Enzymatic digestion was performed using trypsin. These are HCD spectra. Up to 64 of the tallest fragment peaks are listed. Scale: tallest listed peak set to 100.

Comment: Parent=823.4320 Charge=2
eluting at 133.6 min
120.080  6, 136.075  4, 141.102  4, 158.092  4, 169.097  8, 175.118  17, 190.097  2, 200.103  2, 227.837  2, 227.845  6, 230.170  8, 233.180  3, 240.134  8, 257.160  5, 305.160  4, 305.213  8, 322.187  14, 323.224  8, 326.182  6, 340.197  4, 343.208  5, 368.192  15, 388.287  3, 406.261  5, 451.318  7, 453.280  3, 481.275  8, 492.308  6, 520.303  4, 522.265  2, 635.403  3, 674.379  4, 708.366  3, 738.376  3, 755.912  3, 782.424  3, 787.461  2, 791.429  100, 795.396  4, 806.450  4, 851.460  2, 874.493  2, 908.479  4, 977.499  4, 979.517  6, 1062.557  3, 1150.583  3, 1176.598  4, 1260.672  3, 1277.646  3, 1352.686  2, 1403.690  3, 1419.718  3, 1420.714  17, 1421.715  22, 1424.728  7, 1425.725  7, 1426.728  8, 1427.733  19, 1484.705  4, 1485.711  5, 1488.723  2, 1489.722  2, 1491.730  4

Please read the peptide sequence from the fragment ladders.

Precursor neutral mass is 1644.849 Da (m/z 823.4320, charge state 2+).

Here is the y series, read from the C-terminus and starting from water plus a proton (19.018):
y1 175.118: +156.100 = R
y2 322.187: +147.069 = F
y4 522.265: +200.078 = a mass that would fit A + E
y6 708.366: +186.101 = a mass that would fit S + V
y7 795.396: +87.030 = S
y8 908.479: +113.083 = L/I
y9 979.517: +71.038 = A
MH+ minus the last y ion: 666.34 = residues left unassigned

b ladder, starting at 1.007 for a proton, read from the N-terminus:
b1 406.261: +405.254 = T with the terminal +304.21
b2 520.303: +114.042 = N
b4 738.376: +218.073 = a mass that would fit A + M(+15.99), or M + S
b5 851.460: +113.084 = L/I

Across the two ladders, b 520.303 to the complement of y 979.517: 147.04 = M(+15.99)

What the steps support is (+304.21)-TNM(+15.99)ALS[186.101 Da][200.078 Da]FR; they leave the rest open. Each L may be isoleucine.

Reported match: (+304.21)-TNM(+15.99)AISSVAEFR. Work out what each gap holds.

The gap of 186.101 is SV, calculated 186.100.
The gap of 200.078 is AE, calculated 200.080.
Peptide mass: 1644.847 Da (calculated).

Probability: 0.99
Fragment ions: 175.118 is y1, 322.187 is y2, 522.265 is y4, 708.366 is y6, 795.396 is y7, 908.479 is y8, 979.517 is y9, 406.261 is b1, 520.303 is b2, 738.376 is b4, 851.460 is b5, 158.092 is y1-NH3, 305.160 is y2-NH3, 1062.557 is y10-CH4SO, 1176.598 is y11-CH4SO, 674.379 is b4-CH4SO, 787.461 is b5-CH4SO, 874.493 is b6-CH4SO, 1260.672 is b10-CH4SO, 492.308 is a2, 791.429 is precursor-CH4SO²⁺, 120.080 is imm F, 305.213 is cleaved tag